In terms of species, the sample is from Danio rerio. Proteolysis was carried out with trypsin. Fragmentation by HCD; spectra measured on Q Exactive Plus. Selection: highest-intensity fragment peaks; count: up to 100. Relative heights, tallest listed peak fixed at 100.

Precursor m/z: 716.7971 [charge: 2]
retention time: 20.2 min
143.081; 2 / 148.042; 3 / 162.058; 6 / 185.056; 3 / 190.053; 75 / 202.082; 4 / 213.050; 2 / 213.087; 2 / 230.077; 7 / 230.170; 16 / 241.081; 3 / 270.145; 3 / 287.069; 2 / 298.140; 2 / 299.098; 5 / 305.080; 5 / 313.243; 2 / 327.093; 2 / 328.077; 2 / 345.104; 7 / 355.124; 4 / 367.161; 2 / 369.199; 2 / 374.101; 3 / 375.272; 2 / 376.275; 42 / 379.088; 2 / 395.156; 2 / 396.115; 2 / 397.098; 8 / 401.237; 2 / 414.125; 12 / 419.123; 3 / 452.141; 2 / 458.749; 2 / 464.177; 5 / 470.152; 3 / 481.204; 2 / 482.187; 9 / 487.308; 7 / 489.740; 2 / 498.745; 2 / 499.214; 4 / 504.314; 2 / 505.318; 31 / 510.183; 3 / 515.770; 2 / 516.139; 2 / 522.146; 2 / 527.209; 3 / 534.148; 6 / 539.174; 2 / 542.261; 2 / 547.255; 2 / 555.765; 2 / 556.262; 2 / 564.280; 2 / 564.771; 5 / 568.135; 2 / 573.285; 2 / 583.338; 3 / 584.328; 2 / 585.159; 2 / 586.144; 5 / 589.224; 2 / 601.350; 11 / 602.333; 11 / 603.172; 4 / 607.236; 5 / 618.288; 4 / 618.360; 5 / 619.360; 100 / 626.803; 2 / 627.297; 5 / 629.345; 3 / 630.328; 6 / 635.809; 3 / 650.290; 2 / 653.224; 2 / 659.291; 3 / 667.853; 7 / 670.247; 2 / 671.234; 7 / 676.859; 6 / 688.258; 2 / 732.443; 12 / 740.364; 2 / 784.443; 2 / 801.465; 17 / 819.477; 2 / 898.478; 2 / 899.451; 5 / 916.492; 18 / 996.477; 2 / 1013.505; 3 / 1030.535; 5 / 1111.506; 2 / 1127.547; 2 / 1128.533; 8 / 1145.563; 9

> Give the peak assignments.
y1 (376.275) | y2 (505.318) | y3 (619.360) | y4 (732.443) | b1 (190.053) | b2 (305.080) | b3 (419.123) | b4 (534.148) | y2-H2O (487.308) | y3-H2O (601.350) | y3-NH3 (602.333) | y5-H3PO4 (801.465) | y5-H3PO4 2+ (401.237) | y6-H3PO4 (916.492) | y6-H3PO4 2+ (458.749) | y7-H3PO4 (1030.535) | y7-H3PO4 2+ (515.770) | y8-H3PO4 (1145.563) | y8-H3PO4 2+ (573.285) | b2-CH4SO (241.081) | b2-H2O (287.069) | b3-CH4SO (355.124) | b4-CH4SO (470.152) | b4-H2O (516.139) | b5-H3PO4 (603.172) | a1 (162.058) | int DN-CO (202.082) | int DN (230.077) | int DND (345.104) | int DS(ph)I (396.115) | intact tag (230.170)

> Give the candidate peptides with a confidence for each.
1. (ac)-M(ox)DNDS(ph)INEK(tmt) (confident)

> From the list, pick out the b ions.
b1, b2, b3 and b4.